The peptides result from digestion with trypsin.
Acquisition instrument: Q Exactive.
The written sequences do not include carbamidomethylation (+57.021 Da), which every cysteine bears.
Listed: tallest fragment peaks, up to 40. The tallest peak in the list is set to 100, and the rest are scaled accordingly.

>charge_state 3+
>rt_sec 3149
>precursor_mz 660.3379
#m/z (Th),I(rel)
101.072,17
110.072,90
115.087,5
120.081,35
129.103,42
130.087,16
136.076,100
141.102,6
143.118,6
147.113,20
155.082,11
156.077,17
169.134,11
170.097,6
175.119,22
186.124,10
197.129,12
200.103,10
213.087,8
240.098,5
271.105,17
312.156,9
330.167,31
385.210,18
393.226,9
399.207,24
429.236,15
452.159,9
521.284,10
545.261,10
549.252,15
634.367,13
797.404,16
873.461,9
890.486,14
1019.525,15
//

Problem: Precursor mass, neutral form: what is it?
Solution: 1977.992 Da, from (m/z − 1.00728) × 3.

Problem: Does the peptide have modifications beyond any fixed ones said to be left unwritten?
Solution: No reportable modification.

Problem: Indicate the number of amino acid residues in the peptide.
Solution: Residue count: 15.

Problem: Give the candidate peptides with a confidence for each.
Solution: NFRIEHYEQQIQAFR (confidence 0.99)

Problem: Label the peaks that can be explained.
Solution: 175.119 (y1); 393.226 (y3); 521.284 (y4); 634.367 (y5); 890.486 (y7); 1019.525 (y8); 797.404 (b6); 399.207 (b6++); 545.261 (b8++); 873.461 (y7-NH3); 200.103 (internal QA); 101.072 (immonium Q); 110.072 (immonium H); 120.081 (immonium F); 136.076 (immonium Y)

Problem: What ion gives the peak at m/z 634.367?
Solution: Ion: y5. m/z: 634.367. Corresponds to the last 5 residues (IQAFR), charge 1+.

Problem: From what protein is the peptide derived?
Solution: Complement component C9 (C9, P48770), residues 211 to 225.

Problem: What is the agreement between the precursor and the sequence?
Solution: Using the theoretical m/z of 660.3343, one obtains an error of +5.5 ppm.

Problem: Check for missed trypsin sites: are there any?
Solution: Number missed: 1, directly after R3.